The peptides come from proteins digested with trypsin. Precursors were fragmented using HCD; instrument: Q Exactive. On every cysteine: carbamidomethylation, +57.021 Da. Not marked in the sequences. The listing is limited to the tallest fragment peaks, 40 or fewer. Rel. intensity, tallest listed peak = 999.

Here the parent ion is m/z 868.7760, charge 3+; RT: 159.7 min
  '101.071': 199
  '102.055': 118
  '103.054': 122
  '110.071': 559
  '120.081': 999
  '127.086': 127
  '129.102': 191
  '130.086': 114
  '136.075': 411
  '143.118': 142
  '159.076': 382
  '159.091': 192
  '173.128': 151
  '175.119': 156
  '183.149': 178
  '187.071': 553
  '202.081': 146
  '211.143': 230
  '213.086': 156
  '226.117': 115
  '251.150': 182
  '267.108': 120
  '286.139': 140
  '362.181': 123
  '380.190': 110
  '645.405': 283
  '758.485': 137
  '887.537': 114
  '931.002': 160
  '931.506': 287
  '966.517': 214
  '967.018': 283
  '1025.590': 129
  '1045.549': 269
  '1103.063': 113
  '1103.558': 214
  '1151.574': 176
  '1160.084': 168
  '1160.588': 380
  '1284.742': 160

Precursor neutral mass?
2603.306 Da [(m/z − 1.00728) × 3].

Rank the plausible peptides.
  DAVNDGTADFNSIFLHEIPLLFR	99%

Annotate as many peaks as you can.
- imm. E, 102.06
- imm. H, 110.07
- imm. F, 120.08
- a2, 159.08
- y1, 175.12
- internal-IP-CO, 183.15
- b2, 187.07
- internal-NS, 202.08
- internal-IP, 211.14
- internal-LH, 251.15
- internal-HE, 267.11
- b3, 286.14
- internal-LHE-H2O, 362.18
- internal-LHE, 380.19
- y5, 645.41
- y6, 758.49
- y7, 887.54
- y15++, 931.00
- y15++ M+1, 931.51
- y16++, 966.52
- y16++ M+1, 967.02
- y18++, 1045.55
- y19++, 1103.06
- y19++ M+1, 1103.56
- y20-NH3++, 1151.57
- y20++, 1160.08
- y20++ M+1, 1160.59
- y10, 1284.74

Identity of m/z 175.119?
The signal at m/z 175.119 corresponds to y1, namely the last residue (R), charge 1+.

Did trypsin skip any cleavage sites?
None were missed.

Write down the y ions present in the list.
y1, y5, y6, y7, y10, y15, y16, y18, y19 and y20.

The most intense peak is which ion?
You are looking at imm. F at m/z 120.081, which corresponds to the immonium ion of phenylalanine.